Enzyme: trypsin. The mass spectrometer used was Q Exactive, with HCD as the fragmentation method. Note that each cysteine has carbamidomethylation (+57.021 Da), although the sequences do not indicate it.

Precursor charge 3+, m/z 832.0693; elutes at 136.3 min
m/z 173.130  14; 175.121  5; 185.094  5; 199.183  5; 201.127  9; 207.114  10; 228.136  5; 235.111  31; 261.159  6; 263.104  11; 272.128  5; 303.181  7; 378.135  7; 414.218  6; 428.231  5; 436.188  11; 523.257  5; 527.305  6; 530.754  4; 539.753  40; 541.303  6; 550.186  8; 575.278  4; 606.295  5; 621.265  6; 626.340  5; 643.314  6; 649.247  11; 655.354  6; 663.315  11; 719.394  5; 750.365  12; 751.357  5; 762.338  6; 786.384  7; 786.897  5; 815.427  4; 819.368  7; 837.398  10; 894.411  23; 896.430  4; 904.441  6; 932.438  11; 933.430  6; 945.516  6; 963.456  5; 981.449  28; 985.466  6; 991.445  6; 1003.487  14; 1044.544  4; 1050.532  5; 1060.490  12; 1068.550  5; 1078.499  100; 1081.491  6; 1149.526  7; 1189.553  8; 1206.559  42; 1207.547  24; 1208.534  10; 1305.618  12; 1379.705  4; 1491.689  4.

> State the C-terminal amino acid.
It is lysine (K).

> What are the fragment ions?
mz,ion
436.188,y3
606.295,y5
663.315,y6
750.365,y7
837.398,y8
894.411,y9
981.449,y10
1078.499,y11
539.753,y11 2+
1149.526,y12
575.278,y12 2+
1206.559,y13
1305.618,y14
1491.689,y15
263.104,b2
378.135,b3
550.186,b5
649.247,b6
762.338,b7
819.368,b8
932.438,b9
1003.487,b10
1189.553,b11
1060.490,y11-H2O
530.754,y11-H2O 2+
1050.532,y22-NH3 2+
985.466,b10-H2O
235.111,a2
185.094,internal PS
228.136,internal VGA
272.128,internal DGV
414.218,internal AWVG
428.231,internal GLAW

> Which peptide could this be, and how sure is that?
1. DFDDGVLGLAWVGAPSGSSGGICEK [99%]

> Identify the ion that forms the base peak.
Assignment for m/z 1078.499: y11, i.e. the last 11 residues (PSGSSGGICEK), charge 1+.